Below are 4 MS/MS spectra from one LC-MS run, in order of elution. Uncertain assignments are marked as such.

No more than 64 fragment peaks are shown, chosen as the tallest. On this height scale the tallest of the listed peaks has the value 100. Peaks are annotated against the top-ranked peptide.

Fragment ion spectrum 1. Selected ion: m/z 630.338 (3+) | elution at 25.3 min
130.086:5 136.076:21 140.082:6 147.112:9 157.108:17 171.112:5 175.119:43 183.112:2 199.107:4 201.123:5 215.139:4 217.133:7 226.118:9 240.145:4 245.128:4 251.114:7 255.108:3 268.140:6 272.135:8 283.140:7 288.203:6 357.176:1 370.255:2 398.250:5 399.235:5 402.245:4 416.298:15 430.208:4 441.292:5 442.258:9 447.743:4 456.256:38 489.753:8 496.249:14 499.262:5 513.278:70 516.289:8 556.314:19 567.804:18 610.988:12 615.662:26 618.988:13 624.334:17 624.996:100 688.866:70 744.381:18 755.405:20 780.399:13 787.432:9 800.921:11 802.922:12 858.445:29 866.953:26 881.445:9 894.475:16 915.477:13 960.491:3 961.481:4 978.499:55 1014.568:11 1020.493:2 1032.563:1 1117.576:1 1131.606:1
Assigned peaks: -
Rank 1: no peptide assigned

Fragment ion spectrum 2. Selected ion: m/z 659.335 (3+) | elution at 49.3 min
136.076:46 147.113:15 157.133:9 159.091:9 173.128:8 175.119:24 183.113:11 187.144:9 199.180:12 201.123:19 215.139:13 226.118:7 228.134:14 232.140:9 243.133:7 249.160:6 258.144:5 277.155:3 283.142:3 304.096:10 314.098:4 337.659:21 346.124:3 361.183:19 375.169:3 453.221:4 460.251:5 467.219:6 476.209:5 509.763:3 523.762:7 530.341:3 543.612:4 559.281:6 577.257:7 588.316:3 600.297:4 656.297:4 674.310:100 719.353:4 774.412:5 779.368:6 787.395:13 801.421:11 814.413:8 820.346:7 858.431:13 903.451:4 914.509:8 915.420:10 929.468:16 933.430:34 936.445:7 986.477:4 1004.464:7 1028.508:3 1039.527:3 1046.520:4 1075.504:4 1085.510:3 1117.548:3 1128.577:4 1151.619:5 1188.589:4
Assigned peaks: 175.119 y1, 232.140 y2, 361.183 y3, 933.430 y8, 467.219 y8++, 1004.464 y9, 1075.504 y10, 814.413 y14++, 201.123 b2, 915.420 y8-H2O, 986.477 y9-H2O, 183.113 b2-H2O, 173.128 a2, 159.091 imm(W)
Rank 1: ISM[Oxidation]WIRPAAGWTVEEGR as its M+1 isotope - near certain
Intensity explained: 27%; Protein: Gamma-glutamylcyclotransferase (GGCT, A0AAA9TPB7)

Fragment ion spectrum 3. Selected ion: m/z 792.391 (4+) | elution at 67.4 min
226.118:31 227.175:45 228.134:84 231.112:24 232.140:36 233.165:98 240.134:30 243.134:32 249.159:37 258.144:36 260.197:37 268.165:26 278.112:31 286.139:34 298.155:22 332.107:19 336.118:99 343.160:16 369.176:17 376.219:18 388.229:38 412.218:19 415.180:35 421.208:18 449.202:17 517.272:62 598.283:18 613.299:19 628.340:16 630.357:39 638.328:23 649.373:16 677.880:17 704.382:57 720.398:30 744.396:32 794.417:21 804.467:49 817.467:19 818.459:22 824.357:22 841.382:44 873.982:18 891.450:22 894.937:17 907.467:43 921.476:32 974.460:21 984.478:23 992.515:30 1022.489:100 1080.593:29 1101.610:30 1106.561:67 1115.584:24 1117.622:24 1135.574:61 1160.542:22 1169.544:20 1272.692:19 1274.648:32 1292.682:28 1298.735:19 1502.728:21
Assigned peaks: 376.219 y3, 804.467 y7, 1117.622 y10, 894.937 y16++, 1022.489 y27+++, 286.139 b3, 415.180 b4, 1160.542 y21-NH3++, 258.144 a3
Rank 1: VDAEVWKQGDTFSC[Carbamidomethyl]MVGHEALPLAFTQK as its M+2 isotope - very likely or VDAEVWKQ[Deamidated]GDTFSC[Carbamidomethyl]MVGHEALPLAFTQK as its M+1 isotope - long shot
The 1 Da shift has two readings: isotope or deamidation.
Intensity explained: 16%

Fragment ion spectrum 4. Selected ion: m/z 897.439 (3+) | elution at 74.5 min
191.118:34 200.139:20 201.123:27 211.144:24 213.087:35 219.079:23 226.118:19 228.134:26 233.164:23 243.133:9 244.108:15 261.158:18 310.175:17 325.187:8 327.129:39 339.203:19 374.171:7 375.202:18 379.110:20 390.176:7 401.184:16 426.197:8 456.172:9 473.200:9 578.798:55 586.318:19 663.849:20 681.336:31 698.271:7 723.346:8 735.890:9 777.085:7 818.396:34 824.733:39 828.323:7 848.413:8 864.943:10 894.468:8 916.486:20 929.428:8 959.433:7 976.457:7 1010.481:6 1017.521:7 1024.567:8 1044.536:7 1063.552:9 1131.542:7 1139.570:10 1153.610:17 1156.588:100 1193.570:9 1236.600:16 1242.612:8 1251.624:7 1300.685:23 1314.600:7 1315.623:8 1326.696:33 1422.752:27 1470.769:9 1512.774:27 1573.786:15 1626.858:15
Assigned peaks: 310.175 y2, 681.336 y5, 818.396 y6, 1156.588 y9, 578.798 y9++, 1326.696 y11, 663.849 y11++, 1512.774 y12, 401.184 y6-NH3++, 929.428 y7-NH3, 1139.570 y9-NH3, 191.118 a2, 327.129 int. PDN, 339.203 int. PLQ, 375.202 int. NFL, 390.176 int. QNF, 456.172 int. PDNE, 698.271 int. PDNEQN
Rank 1: FAPDNEQNFLWGLPLQHGWQYK as its M+2 isotope - likely or FAPDNEQN[Deamidated]FLWGLPLQHGWQYK as its M+1 isotope - long shot or FAPDN[Deamidated]EQNFLWGLPLQHGWQYK as its M+1 isotope - long shot
The 1 Da shift has two readings: isotope or deamidation.
Protein: Chromosome 9 C6orf58 homolog (C9H6orf58, A0A3Q1M9A6)

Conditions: The sample material stems from Bos taurus. Genome-centric metaproteomics of rumen fluid from lactating dairy cows and goats fed a control hay/concentrate diet or a diet supplemented with corn oil and wheat starch, which lowers methane emission. The study asks what metabolic niches rumen ciliate protozoa occupy relative to bacteria and how diet shifts them; an independent bull feeding dataset was used for validation. Sample conditions: material: rumen fluid; extract: SDS lysate, in-gel tryptic digest. The proteins were cleaved with trypsin. The peptides were measured on Q Exactive HF.